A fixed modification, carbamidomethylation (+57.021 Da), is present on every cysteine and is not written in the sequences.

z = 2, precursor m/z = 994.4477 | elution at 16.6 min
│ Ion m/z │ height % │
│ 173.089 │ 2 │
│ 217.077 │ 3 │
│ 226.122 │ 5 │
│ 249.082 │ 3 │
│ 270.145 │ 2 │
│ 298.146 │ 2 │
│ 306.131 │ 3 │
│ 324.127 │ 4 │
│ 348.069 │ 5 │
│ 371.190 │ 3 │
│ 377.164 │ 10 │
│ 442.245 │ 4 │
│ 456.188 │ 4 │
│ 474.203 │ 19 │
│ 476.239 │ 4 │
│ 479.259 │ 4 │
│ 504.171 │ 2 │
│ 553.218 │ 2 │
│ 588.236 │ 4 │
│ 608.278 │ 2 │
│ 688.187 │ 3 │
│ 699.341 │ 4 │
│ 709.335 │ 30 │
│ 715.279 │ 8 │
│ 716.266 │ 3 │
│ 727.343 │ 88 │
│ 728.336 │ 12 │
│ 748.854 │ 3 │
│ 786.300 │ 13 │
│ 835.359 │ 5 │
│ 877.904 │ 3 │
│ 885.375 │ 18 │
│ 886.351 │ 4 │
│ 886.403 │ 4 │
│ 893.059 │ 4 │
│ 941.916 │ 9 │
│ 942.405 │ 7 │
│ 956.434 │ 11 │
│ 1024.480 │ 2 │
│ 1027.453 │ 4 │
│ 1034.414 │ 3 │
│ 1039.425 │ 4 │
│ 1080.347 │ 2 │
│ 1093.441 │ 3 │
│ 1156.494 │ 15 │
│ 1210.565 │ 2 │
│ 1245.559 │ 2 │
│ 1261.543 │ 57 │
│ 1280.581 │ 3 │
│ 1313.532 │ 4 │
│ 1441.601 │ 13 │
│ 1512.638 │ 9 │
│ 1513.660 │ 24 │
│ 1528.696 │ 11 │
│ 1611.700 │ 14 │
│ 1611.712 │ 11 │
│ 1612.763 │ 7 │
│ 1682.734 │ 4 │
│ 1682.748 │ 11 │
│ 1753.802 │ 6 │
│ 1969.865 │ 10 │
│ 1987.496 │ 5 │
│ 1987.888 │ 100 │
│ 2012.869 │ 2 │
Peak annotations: {"306.131": "y3", "377.164": "y4", "476.239": "y5", "835.359": "y9", "1093.441": "y11", "1261.543": "y13", "474.203": "b4", "727.343": "b7", "1024.480": "b10", "1313.532": "b12", "1441.601": "b14", "1512.638": "b15", "1611.712": "b16", "1682.748": "b17", "1753.802": "b18", "456.188": "b4-H2O", "709.335": "b7-H2O", "371.190": "VAAE internal", "479.259": "PQPGV internal"}
Proposed sequence: M(ox)TPQPGVPAEECGAAVAAES, 90%

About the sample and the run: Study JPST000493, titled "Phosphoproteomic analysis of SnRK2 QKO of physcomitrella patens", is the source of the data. Experimental condition: organism: Physcomitrella patens. The enzyme used for digestion was trypsin. Data were collected on TripleTOF 5600.